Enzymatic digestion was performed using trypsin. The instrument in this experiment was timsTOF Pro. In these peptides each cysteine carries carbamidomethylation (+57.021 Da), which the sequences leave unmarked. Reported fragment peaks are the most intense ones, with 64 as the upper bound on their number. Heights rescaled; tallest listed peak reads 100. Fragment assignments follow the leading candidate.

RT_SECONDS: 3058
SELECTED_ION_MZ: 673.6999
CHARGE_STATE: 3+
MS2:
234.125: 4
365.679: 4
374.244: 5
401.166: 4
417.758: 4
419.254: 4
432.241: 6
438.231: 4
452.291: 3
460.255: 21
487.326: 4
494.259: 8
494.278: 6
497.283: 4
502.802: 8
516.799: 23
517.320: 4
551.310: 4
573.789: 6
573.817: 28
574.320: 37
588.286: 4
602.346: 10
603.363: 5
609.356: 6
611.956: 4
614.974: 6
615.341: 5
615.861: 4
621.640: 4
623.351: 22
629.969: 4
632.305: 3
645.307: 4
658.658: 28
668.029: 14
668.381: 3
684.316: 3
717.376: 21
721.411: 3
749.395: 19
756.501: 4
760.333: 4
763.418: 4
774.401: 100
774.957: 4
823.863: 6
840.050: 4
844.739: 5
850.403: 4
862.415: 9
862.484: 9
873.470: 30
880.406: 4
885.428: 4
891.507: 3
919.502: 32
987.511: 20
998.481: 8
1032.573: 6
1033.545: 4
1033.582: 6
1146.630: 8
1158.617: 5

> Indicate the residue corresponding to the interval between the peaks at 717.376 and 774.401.
The spacing of 57.025 matches glycine (G), whose residue mass is 57.021.

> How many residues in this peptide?
It has 19 residues.

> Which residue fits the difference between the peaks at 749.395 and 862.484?
That is a gap of 113.089, so it matches leucine or isoleucine (L/I) (residue mass 113.084).

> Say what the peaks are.
| m/z | ion |
|---|---|
| 374.244 | y3 |
| 487.326 | y4 |
| 602.346 | y5 |
| 717.376 | y6 |
| 774.401 | y7 |
| 873.470 | y8 |
| 987.511 | y9 |
| 494.259 | y9++ |
| 763.418 | y15++ |
| 494.278 | b4 |
| 749.395 | b7 |
| 862.484 | b8 |
| 919.502 | b9 |
| 460.255 | b9++ |
| 1032.573 | b10 |
| 516.799 | b10++ |
| 1146.630 | b11 |
| 573.817 | b11++ |
| 623.351 | b12++ |
| 891.507 | a9 |
| 668.029 | precursor-NH3+++ |
| 401.166 | int(GDDL) |
| 574.320 | b11++ isotope |
| 1033.582 | b10 isotope |

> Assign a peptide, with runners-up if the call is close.
KIDHPSALGLNVGDDLQVK 99%

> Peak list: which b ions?
b4, b7, b8, b9, b10, b11 and b12.